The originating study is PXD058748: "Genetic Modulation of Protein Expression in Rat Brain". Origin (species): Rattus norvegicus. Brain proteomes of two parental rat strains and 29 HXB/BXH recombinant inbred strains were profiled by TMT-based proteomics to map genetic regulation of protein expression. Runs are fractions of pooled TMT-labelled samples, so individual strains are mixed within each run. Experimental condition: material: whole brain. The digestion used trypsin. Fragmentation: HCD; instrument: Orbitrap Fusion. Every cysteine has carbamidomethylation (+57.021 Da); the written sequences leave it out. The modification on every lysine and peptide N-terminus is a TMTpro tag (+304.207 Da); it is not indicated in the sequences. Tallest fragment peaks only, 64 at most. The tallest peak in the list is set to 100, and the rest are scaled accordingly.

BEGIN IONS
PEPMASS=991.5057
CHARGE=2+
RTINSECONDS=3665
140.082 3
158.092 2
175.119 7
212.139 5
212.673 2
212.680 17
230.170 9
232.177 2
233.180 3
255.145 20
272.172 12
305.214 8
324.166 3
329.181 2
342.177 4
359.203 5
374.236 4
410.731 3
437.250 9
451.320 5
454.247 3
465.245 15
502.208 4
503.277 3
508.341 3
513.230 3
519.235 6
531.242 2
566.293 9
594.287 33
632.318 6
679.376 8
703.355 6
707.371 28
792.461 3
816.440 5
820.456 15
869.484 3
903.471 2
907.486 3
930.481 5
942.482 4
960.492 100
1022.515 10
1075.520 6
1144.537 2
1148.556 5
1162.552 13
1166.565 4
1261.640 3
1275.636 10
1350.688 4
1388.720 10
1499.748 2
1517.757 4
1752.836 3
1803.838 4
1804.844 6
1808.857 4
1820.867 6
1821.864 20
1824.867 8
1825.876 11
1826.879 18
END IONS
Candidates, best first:
  CELLSDGSLAICSPR	almost certain, 99%
Formula: C76[13C]7H141N21[15N]2O28S2
Mass error: +1.8 ppm
Cleavages seen: 14 of 14
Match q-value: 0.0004
From protein: Acylamino-acid-releasing enzyme (Apeh, P13676)
Protein positions: 292-306
Species: Rattus norvegicus
Precursor neutral mass: 1980.997 Da
Stretches of unproven order: none
Peak labels:
m/z 158.092: y(1)-NH3
m/z 175.119: y(1)
m/z 255.145: y(2)-NH3
m/z 272.172: y(2)
m/z 305.214: whole tag
m/z 329.181: internal GSLA
m/z 342.177: y(3)-NH3
m/z 359.203: y(3)
m/z 437.250: a(1)
m/z 465.245: b(1)
m/z 502.208: y(4)-NH3
m/z 519.235: y(4)
m/z 566.293: a(2)
m/z 594.287: b(2)
m/z 632.318: y(5)
m/z 679.376: a(3)
m/z 703.355: y(6)
m/z 707.371: b(3)
m/z 792.461: a(4)
m/z 816.440: y(7)
m/z 820.456: b(4)
m/z 903.471: y(8)
m/z 907.486: b(5)
m/z 942.482: y(9)-H2O
m/z 960.492: y(9)
m/z 1022.515: b(6)
m/z 1075.520: y(10)
m/z 1144.537: y(11)-H2O
m/z 1148.556: b(8)-H2O
m/z 1162.552: y(11)
m/z 1166.565: b(8)
m/z 1261.640: b(9)-H2O
m/z 1275.636: y(12)
m/z 1350.688: b(10)
m/z 1388.720: y(13)
m/z 1499.748: y(14)-H2O
m/z 1517.757: y(14)